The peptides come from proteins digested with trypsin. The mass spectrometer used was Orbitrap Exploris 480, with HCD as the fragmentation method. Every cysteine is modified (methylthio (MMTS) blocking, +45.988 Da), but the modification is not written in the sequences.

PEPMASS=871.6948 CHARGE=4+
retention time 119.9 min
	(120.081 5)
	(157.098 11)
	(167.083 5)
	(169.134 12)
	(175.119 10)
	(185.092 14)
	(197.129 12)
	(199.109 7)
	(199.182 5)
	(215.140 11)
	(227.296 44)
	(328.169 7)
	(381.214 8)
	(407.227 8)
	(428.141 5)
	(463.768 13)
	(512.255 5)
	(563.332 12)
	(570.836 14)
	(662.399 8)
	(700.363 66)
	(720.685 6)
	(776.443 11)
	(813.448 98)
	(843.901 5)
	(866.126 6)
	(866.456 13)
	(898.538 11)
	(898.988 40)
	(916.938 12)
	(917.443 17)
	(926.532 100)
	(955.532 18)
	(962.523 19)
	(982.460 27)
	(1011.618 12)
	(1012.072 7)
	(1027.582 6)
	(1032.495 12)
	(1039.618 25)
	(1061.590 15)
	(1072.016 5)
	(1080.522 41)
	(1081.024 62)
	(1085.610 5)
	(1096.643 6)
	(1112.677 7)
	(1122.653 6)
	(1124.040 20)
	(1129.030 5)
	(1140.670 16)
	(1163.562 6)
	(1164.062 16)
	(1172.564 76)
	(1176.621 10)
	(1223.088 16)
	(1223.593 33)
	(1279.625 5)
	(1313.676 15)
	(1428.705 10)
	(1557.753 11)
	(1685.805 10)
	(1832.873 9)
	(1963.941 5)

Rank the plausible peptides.
LRDLSDIIITPSPVMFQEDHDVWNVQLFR
Confidence in the match: 99%
Lower-ranked matches: -

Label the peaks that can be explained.
175.119  y1
563.332  y4
662.399  y5
776.443  y6
962.523  y7
1061.590  y8
1176.621  y9
1313.676  y10
1428.705  y11
1557.753  y12
1685.805  y13
1832.873  y14
916.938  y14^2
982.460  y15^2
1080.522  y17^2
720.685  y17^3
1124.040  y18^2
1172.564  y19^2
1223.088  y20^2
1279.625  y21^2
700.363  b6
813.448  b7
407.227  b7^2
926.532  b8
463.768  b8^2
1039.618  b9
1140.670  b10
570.836  b10^2
1072.016  y17-17^2
1163.562  y19-18^2
1164.062  y19-17^2
1122.653  b10-18
898.538  a8
1011.618  a9
1112.677  a10
157.098  internal PS-28
167.083  internal PS-18
169.134  internal PV-28
185.092  internal PS
197.129  internal PV
199.109  internal TP
215.140  internal IT
328.169  internal PVM
381.214  internal PSPV
512.255  internal PSPVM
120.081  imm F
917.443  y14^2 isotope
1081.024  y17^2 isotope
1223.593  y20^2 isotope

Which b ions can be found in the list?
b6, b7, b8, b9 and b10.

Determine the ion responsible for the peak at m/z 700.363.
The peak at m/z 700.363 is the ion b6, which here means the first 6 residues (LRDLSD), charge 1+.